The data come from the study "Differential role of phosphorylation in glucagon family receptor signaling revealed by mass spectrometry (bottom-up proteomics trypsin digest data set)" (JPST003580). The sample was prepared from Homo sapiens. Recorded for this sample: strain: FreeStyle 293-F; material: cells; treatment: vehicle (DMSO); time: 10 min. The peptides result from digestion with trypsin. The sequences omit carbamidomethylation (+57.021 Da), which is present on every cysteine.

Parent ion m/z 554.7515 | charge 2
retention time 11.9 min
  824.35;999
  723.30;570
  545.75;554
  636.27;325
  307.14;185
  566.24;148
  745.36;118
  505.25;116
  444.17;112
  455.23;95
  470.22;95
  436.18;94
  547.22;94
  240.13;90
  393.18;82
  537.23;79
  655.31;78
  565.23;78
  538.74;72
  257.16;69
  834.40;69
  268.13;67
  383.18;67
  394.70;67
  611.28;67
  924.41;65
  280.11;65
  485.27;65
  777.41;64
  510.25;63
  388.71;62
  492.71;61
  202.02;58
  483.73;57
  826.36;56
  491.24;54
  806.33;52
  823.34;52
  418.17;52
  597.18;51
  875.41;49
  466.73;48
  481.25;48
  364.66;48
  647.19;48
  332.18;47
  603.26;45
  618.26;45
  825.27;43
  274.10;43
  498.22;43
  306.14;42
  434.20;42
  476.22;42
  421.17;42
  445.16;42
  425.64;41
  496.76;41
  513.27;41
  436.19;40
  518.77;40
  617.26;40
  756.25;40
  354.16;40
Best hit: no peptide assigned
Precursor neutral mass: 1107.488 Da